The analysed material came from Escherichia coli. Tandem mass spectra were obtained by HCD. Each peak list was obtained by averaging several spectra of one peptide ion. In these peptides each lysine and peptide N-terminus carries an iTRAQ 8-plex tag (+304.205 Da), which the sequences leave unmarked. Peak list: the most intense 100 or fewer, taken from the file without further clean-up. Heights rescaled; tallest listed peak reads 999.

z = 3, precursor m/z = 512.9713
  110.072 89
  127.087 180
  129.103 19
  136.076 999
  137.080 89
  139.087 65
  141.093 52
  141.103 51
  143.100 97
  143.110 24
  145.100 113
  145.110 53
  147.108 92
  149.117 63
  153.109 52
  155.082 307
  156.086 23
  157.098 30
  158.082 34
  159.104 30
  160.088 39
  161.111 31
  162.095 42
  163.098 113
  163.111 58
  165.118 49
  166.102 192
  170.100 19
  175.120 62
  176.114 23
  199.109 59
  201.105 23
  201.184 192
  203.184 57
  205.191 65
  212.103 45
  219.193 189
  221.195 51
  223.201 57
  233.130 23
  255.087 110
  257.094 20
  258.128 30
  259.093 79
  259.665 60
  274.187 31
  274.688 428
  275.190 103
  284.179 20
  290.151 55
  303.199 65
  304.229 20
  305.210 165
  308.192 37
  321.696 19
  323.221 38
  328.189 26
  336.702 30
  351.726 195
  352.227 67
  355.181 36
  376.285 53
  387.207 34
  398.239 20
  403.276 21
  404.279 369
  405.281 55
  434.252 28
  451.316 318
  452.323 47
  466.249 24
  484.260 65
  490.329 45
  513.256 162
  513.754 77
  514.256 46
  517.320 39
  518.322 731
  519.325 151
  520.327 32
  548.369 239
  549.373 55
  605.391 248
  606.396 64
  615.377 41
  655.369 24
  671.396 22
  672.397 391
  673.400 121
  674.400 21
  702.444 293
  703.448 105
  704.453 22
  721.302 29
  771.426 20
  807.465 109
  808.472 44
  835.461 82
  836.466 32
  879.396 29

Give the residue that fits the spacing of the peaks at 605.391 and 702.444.
The two peaks differ by 97.053; this matches proline (P), residue mass 97.053.

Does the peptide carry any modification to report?
No modifications to list.

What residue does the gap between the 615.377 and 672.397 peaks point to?
The observed gap, 57.020, agrees with the residue mass of glycine (G), 57.021.

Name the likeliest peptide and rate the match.
VNPGYPGPK (99%)

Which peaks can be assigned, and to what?
127.087 internal PG-CO | 136.076 immonium Y | 137.080 immonium Y isotope | 155.082 internal PG | 156.086 internal PG isotope | 212.103 internal NP | 274.688 y2++ | 275.190 y2++ isotope | 303.199 y3++ | 305.210 tag ion | 351.726 y4++ | 352.227 y4++ isotope | 376.285 a1 | 404.279 b1 | 405.281 b1 isotope | 451.316 y1 | 452.323 y1 isotope | 490.329 a2 | 518.322 b2 | 519.325 b2 isotope | 520.327 b2 2nd isotope | 548.369 y2 | 549.373 y2 isotope | 605.391 y3 | 606.396 y3 isotope | 615.377 b3 | 655.369 b4-NH3 | 672.397 b4 | 673.400 b4 isotope | 674.400 b4 2nd isotope | 702.444 y4 | 703.448 y4 isotope | 704.453 y4 2nd isotope | 807.465 a5 | 808.472 a5 isotope | 835.461 b5 | 836.466 b5 isotope